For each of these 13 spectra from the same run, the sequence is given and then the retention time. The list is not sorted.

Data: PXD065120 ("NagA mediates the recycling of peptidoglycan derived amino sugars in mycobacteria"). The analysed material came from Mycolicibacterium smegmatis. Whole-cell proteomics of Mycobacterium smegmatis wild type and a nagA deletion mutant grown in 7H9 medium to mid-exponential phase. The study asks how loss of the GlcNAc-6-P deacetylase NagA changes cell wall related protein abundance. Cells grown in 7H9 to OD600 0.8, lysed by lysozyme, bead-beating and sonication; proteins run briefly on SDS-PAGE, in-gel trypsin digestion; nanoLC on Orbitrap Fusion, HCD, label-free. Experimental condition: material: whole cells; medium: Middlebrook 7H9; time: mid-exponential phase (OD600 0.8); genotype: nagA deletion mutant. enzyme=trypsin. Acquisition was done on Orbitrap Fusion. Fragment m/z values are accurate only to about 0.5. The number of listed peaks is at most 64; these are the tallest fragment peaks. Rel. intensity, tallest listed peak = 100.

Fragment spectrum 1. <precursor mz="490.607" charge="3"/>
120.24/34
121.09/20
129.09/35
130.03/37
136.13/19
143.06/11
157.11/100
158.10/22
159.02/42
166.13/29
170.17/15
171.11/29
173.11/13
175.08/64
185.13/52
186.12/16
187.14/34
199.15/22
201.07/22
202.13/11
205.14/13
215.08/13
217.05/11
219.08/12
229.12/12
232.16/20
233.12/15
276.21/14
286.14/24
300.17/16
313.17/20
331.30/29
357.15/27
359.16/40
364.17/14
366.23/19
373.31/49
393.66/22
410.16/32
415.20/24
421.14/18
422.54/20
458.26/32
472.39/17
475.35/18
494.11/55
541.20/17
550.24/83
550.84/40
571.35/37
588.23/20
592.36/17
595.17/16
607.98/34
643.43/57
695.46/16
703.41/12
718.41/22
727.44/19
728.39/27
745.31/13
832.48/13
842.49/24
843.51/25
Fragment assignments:
- 175.08: y1 +R
- 331.30: y2 +R
- 745.31: y6
- 373.31: y6++
- 494.11: y9++ +GAL
- 550.24: y10++ +L
- 607.98: y11++ +D
- 643.43: y12++ +A
- 185.13: b2 +AL
- 541.20: b6
- 313.17: y2-H2O
- 728.39: y6-NH3
- 157.11: a2 or y1-H2O
Candidate: ALADLGALPTTDRR
Match confidence: firm, 99%
RT: 48.5 min

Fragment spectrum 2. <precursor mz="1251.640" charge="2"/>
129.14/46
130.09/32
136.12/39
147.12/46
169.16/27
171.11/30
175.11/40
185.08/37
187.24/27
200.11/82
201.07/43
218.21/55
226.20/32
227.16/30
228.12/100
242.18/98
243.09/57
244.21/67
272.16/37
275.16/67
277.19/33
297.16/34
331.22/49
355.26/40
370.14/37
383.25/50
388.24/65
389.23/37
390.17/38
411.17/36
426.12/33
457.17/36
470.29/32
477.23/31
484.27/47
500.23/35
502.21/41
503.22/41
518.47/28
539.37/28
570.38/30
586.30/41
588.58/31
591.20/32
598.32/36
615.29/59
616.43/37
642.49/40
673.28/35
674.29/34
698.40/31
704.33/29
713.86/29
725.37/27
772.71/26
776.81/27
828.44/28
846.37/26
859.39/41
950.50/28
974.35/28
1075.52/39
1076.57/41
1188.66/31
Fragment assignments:
- 147.12: y1 +K
- 244.21: y2 +P
- 331.22: y3 +S
- 673.28: y7
- 859.39: y9 +GE
- 974.35: y10 +D
- 1075.52: y11 +T
- 1188.66: y12 +I
- 242.18: b2 +LQ
- 355.26: b3 +I
- 484.27: b4 +E
- 846.37: b7 +FSQ
- 129.14: y1-H2O
- 226.20: y2-H2O
- 713.86: y14-H2O++
- 828.44: b7-H2O
Candidate: LQIEFSQVIQQITDGEGGEVSPK
Match confidence: firm, 99%
RT: 105.4 min

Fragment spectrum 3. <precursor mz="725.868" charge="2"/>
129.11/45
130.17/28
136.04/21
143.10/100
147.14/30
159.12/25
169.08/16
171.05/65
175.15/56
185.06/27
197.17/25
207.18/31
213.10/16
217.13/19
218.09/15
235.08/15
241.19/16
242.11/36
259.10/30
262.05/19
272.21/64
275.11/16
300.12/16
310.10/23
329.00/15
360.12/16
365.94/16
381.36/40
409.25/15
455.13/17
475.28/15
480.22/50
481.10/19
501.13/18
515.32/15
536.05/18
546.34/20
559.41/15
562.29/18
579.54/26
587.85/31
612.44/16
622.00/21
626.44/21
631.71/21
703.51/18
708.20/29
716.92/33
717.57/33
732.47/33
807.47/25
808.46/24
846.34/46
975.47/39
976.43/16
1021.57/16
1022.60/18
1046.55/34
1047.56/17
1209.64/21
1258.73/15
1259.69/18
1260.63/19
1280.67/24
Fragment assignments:
- 175.15: y1 +R
- 262.05: y2 +S
- 562.29: y6
- 732.47: y8 +GI
- 846.34: y9 +N
- 975.47: y10 +E
- 1046.55: y11 +A
- 1209.64: y12 +Y
- 1280.67: y13 +A
- 171.05: b2 +AV
- 242.11: b3 +A
- 143.10: a2
- 716.92: prec-H2O++
- 136.04: imm. Y
- 976.43: y10 iso1
- 1047.56: y11 iso1
Candidate: AVAYAENGIAASASR
Match confidence: firm, 99%
RT: 35.7 min

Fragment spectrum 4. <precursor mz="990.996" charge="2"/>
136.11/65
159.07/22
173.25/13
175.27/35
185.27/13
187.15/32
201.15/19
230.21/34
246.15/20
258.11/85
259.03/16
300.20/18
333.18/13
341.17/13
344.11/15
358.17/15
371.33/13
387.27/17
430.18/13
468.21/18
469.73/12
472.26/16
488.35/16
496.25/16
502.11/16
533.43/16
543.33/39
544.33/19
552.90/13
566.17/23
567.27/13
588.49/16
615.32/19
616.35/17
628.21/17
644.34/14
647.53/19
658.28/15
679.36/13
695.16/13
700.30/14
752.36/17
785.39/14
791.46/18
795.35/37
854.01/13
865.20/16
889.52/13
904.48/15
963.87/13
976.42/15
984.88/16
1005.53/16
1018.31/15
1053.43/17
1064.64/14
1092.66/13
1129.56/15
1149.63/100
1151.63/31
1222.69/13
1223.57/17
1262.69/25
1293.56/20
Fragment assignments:
- 175.27: y1 +R
- 387.27: y3 +LV
- 644.34: y6 +AAD
- 791.46: y7 +F
- 904.48: y8 +I
- 1005.53: y9 +T
- 1092.66: y10 +S
- 1149.63: y11 +G
- 1262.69: y12 +I
- 889.52: b8
- 976.42: b9 +S
- 201.15: a2
- 258.11: a3
- 159.07: imm. W
Candidate: DIGSC(cam)WIGSTIFAADLVR
Match confidence: firm, 99%
RT: 108.5 min

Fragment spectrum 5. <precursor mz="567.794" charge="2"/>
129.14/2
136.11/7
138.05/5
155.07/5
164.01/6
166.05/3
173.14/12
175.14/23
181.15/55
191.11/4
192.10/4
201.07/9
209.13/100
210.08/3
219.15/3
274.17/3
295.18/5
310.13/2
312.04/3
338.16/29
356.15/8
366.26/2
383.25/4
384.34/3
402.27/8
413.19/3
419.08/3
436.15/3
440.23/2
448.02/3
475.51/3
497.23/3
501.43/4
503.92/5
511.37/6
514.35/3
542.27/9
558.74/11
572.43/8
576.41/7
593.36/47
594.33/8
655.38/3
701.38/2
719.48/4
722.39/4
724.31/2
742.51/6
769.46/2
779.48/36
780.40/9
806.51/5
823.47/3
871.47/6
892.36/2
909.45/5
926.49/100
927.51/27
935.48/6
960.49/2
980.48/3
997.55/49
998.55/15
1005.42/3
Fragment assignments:
- 175.14: y1 +R
- 383.25: y3 +AH
- 593.36: y5 +PI
- 722.39: y6 +E
- 779.48: y7 +G
- 926.49: y8 +F
- 997.55: y9 +A
- 209.13: b2 +HA
- 356.15: b3 +F
- 413.19: b4 +G
- 542.27: b5 +E
- 823.47: b8 +PIA
- 960.49: b9 +H
- 295.18: y2-NH3
- 366.26: y3-NH3
- 576.41: y5-NH3
- 909.45: y8-NH3
- 980.48: y9-NH3
- 191.11: b2-H2O
- 338.16: b3-H2O
- 181.15: a2
- 558.74: prec-H2O++
- 594.33: y5 iso1
- 780.40: y7 iso1
- 927.51: y8 iso1
- 998.55: y9 iso1
Candidate: HAFGEPIAHR
Match confidence: firm, 99%
RT: 22.6 min

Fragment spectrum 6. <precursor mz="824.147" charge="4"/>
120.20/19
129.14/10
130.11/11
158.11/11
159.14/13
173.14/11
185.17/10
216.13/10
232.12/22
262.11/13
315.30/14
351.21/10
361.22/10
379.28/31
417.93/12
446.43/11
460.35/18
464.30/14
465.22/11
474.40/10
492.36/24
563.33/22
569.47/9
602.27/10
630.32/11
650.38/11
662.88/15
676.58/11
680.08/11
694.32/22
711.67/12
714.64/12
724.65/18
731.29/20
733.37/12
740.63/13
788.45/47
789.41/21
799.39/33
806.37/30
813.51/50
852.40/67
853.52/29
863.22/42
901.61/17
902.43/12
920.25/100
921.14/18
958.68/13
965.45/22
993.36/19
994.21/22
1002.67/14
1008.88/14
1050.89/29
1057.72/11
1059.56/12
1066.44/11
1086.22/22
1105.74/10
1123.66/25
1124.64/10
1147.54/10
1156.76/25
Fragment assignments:
- 232.12: y2 +GR
- 361.22: y3 +E
- 460.35: y4 +V
- 694.32: y6 +SM(ox)
- 852.40: y8 +GT
- 965.45: y9 +L
- 1066.44: y10 +T
- 1123.66: y11 +G
- 379.28: b4
- 492.36: b5 +L
- 563.33: b6 +A
- 650.38: b7 +S
- 813.51: b16++
- 920.25: b18++ +VN
- 1086.22: b21++ +FNA
- 158.11: y1-NH3
- 351.21: a4
- 464.30: a5
- 863.22: b17++ or y24+++
- 120.20: imm. F
- 853.52: y8 iso1
- 1124.64: y11 iso1
Candidate: LGAHLASGTTVM(ox)HEGFVNFNAGTLGTSM(ox)VEGR
Match confidence: firm, 99%
RT: 63.4 min

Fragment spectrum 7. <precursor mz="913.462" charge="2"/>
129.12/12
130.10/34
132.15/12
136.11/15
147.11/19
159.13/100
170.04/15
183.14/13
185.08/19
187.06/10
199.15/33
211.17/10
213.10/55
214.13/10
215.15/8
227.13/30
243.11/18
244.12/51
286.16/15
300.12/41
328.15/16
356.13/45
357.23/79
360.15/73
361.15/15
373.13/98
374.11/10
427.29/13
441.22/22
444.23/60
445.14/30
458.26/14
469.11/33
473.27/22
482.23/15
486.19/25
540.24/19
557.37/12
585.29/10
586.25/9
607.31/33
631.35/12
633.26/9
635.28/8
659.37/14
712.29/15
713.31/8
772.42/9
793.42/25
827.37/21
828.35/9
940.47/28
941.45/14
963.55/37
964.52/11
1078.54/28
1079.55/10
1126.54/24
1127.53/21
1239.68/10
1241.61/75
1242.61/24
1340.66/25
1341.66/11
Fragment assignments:
- 147.11: y1 +K
- 357.23: y3 +PL
- 444.23: y4 +S
- 607.31: y5 +Y
- 793.42: y6 +W
- 963.55: y8 +GL
- 482.23: y8++
- 1078.54: y9 +D
- 1241.61: y10 +Y
- 1340.66: y11 +V
- 244.12: b2 +WG
- 373.13: b3 +E
- 486.19: b4 +L
- 585.29: b5 +V
- 129.12: y1-H2O
- 130.10: y1-NH3
- 243.11: y2-NH3
- 427.29: y4-NH3
- 458.26: a4
- 557.37: a5
- 136.11: imm. Y
- 374.11: b3 iso1
- 964.52: y8 iso1
- 1079.55: y9 iso1
- 1242.61: y10 iso1
- 1341.66: y11 iso1
Candidate: WGELVYDGLWYSPLK
Match confidence: firm, 99%
RT: 106.0 min

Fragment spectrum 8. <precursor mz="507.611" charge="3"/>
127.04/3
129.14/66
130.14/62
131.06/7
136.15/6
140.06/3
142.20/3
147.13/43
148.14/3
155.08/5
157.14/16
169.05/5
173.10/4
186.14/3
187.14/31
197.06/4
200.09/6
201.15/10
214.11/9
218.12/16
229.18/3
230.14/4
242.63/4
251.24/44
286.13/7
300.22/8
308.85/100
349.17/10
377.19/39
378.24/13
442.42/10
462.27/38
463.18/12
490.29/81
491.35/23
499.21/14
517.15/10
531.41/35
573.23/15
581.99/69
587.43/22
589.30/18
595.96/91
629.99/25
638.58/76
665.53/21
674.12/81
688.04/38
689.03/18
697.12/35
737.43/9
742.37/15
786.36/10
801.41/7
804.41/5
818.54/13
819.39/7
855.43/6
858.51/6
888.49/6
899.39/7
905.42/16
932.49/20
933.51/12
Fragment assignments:
- 147.13: y1 +K
- 218.12: y2 +A
- 308.85: y5++ +REL
- 818.54: y7 +SD
- 932.49: y8 +N
- 573.23: y10++ +IV
- 214.11: b2 +RG
- 377.19: b3 +Y
- 490.29: b4 +I
- 589.30: b5 +V
- 905.42: b8 +NSD
- 531.41: b9++ +R
- 595.96: b10++ +E
- 688.04: b12++ +LA
- 200.09: y2-H2O
- 201.15: y2-NH3
- 801.41: y7-NH3
- 197.06: b2-NH3
- 888.49: b8-NH3
- 186.14: a2
- 349.17: a3
- 129.14: a1 or y1-H2O
- 136.15: imm. Y
- 378.24: b3 iso1
- 491.35: b4 iso1
- 819.39: y7 iso1
- 933.51: y8 iso1
Candidate: RGYIVNSDRELAK
Match confidence: firm, 99%
RT: 25.1 min

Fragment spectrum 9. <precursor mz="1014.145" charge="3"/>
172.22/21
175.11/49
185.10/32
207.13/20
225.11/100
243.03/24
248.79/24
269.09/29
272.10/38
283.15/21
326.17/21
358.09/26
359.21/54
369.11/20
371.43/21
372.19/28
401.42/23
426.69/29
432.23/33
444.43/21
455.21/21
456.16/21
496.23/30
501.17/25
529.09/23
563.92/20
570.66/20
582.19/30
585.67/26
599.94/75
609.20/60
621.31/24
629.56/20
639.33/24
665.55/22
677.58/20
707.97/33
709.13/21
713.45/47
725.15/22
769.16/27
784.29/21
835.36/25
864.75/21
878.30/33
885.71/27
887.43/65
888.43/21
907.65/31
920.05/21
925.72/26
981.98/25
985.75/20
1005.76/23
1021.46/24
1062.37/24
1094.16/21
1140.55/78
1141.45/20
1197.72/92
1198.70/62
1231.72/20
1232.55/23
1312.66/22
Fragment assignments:
- 175.11: y1 +R
- 272.10: y2 +P
- 359.21: y3 +S
- 496.23: y4 +H
- 248.79: y4++
- 609.20: y5 +I
- 887.43: y7 +YD
- 444.43: y7++
- 1140.55: y10 +PGV
- 1197.72: y11 +G
- 677.58: y13++ +GV
- 225.11: b2 +SH
- 372.19: b3 +M(ox)
- 501.17: b4 +E
- 713.45: b6 +VL
- 585.67: b10++
- 621.31: b11++ +A
- 1312.66: b12 +A
- 207.13: b2-H2O
- 582.19: b5-H2O
- 835.36: b16-H2O++
- 888.43: y7 iso1
- 1141.45: y10 iso1
- 1198.70: y11 iso1
Candidate: SHM(ox)EVLDDLNAAGFGNGVGPGVYDIHSPR
Match confidence: firm, 99%
RT: 77.3 min

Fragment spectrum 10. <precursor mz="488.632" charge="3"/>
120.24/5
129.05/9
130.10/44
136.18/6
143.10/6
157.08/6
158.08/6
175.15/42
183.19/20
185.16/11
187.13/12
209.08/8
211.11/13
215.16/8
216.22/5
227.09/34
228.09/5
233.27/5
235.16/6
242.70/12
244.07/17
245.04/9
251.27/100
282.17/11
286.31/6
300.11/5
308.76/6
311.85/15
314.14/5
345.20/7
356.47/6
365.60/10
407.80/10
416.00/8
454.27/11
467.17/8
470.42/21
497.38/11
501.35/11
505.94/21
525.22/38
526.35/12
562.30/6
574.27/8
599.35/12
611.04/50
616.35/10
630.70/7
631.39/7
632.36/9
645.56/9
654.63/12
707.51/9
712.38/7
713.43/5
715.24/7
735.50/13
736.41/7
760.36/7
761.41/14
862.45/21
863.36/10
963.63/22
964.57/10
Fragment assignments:
- 175.15: y1 +R
- 501.35: y4 +GLR
- 251.27: y4++
- 616.35: y5 +D
- 308.76: y5++
- 365.60: y6++ +L
- 470.42: y8++ +PL
- 505.94: y9++ +A
- 562.30: y10++ +I
- 611.04: y11++ +P
- 407.80: y11+++
- 454.27: b4
- 525.22: b5 +A
- 311.85: b6++ +P
- 735.50: b7 +L
- 963.63: b9 +LD
- 645.56: b12++ +GLR
- 157.08: y1-H2O
- 158.08: y1-NH3
- 599.35: y5-NH3
- 244.07: b2 or y6+++
- 526.35: b5 iso1
- 736.41: b7 iso1
- 964.57: b9 iso1
Candidate: SRPIAPLLDGLRR
Match confidence: firm, 99%
RT: 43.7 min

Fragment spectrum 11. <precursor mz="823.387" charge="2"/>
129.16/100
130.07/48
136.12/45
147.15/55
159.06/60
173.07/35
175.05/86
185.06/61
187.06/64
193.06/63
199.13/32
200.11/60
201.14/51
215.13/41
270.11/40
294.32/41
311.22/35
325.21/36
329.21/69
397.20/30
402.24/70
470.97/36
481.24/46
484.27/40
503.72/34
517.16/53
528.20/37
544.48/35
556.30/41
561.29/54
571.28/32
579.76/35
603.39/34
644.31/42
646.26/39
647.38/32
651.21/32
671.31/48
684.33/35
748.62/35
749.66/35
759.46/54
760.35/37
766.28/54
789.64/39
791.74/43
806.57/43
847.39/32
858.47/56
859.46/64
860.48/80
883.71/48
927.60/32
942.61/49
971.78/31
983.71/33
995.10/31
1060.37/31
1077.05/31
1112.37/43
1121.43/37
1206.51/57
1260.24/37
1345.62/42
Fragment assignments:
- 175.05: y1 +R
- 402.24: y4 +GGI
- 517.16: y5 +D
- 646.26: y6 +E
- 759.46: y7 +L
- 858.47: y8 +V
- 644.31: y12++
- 187.06: b2 +DA
- 159.06: a2
Candidate: DADGNDTVVLEDGGIR
Match confidence: firm, 99%
RT: 60.7 min

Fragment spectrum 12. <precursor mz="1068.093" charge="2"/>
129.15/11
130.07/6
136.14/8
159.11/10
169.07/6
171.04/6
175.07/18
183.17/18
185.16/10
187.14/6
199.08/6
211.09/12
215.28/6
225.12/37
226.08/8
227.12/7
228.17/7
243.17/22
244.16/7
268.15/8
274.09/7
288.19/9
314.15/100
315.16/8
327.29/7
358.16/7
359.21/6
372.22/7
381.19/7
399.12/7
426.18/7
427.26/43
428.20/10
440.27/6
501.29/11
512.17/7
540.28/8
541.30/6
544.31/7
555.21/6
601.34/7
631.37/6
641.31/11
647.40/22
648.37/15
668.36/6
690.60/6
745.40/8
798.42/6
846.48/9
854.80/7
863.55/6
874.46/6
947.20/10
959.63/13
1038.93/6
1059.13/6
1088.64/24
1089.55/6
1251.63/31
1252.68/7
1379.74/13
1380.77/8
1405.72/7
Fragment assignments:
- 175.07: y1 +R
- 288.19: y2 +L
- 359.21: y3 +A
- 501.29: y5 +AA
- 745.40: y7 +ML
- 846.48: y8 +T
- 959.63: y9 +L
- 1088.64: y10 +E
- 1251.63: y11 +Y
- 1379.74: y12 +K
- 690.60: y12++
- 798.42: y14++ +TD
- 947.20: y17++ +ALL
- 243.17: b2 +(ac)-TV
- 314.15: b3 +A
- 427.26: b4 +L
- 540.28: b5 +L
- 641.31: b6 +T
- 225.12: b2-H2O
- 1059.13: prec-H2O++
- 136.14: imm. Y
- 428.20: b4 iso1
- 1089.55: y10 iso1
- 1252.68: y11 iso1
- 1380.77: y12 iso1
Candidate: (ac)-TVALLTDKYELTMLAAALR
Match confidence: firm, 99%
RT: 109.4 min

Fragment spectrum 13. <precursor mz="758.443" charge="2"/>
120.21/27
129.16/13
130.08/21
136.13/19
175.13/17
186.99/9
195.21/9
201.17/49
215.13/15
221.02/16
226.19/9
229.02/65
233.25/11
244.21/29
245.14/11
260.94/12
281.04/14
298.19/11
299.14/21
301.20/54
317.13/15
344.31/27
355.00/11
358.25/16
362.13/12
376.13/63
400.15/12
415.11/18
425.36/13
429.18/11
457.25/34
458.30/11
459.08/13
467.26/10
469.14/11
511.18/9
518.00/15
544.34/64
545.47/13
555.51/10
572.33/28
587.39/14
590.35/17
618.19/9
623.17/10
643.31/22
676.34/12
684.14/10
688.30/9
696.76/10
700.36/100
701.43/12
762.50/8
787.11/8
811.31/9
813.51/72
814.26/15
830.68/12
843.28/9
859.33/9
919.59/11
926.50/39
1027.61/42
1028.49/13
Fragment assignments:
- 244.21: y2 +PK
- 301.20: y3 +G
- 400.15: y4 +V
- 457.25: y5 +G
- 544.34: y6 +S
- 643.31: y7 +V
- 700.36: y8 +G
- 813.51: y9 +L
- 926.50: y10 +L
- 1027.61: y11 +T
- 229.02: b2 +DL
- 376.13: b3 +F
- 590.35: b5 +LT
- 129.16: y1-H2O
- 130.08: y1-NH3
- 226.19: y2-H2O
- 358.25: b3-H2O
- 572.33: b5-H2O
- 201.17: a2
- 120.21: imm. F
- 458.30: y5 iso1
- 545.47: y6 iso1
- 701.43: y8 iso1
- 1028.49: y11 iso1
Candidate: DLFLTLLGVSGVGPK
Match confidence: firm, 99%
RT: 109.5 min